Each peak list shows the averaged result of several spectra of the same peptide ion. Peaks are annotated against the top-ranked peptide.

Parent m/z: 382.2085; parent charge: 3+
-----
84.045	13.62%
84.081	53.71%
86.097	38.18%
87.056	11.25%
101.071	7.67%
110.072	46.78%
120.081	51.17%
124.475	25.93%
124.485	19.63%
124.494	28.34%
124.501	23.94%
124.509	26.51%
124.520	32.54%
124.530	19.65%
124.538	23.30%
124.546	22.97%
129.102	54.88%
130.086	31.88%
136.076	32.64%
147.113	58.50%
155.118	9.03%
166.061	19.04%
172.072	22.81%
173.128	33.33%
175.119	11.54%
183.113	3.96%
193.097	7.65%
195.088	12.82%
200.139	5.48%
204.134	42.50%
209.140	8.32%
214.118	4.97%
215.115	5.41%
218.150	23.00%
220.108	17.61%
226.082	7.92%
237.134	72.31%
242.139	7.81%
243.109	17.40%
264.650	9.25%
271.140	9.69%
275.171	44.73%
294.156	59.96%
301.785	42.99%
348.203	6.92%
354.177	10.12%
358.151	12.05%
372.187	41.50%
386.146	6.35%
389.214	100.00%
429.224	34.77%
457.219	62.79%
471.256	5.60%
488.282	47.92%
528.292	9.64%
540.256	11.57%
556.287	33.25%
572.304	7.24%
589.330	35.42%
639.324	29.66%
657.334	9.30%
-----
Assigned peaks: 84.08 is imm K-NH3, 87.06 is imm N, 110.07 is imm H, 129.10 is y1-H2O, 130.09 is y1-NH3, 136.08 is imm Y, 147.11 is y1, 172.07 is int NG, 195.09 is int HG, 200.14 is y2-H2O, 209.14 is a2, 214.12 is int VN, 218.15 is y2, 220.11 is b4-H2O²⁺, 237.13 is b2, 243.11 is int NGA, 271.14 is int VNG, 275.17 is y3, 294.16 is b3, 358.15 is int HGY, 372.19 is y4-NH3, 389.21 is y4, 429.22 is a4, 457.22 is b4, 471.26 is y5-NH3, 488.28 is y5, 528.29 is a5, 556.29 is b5, 572.30 is y6-NH3, 589.33 is y6, 639.32 is b6-H2O, 657.33 is b6
Top candidate: VHGYVTVNGAK (0.99)
Modifications: none
Elemental formula: C51H81N15O15
Theoretical neutral mass: 1143.6037 Da
Backbone bonds with an ion: 9 of 10
From protein: Methionine--tRNA ligase (metG, P00959)
Organism: Escherichia coli
Order taken from the database: V1-H2

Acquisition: The sample analysed here came from Escherichia coli. MS/MS fragmentation: HCD.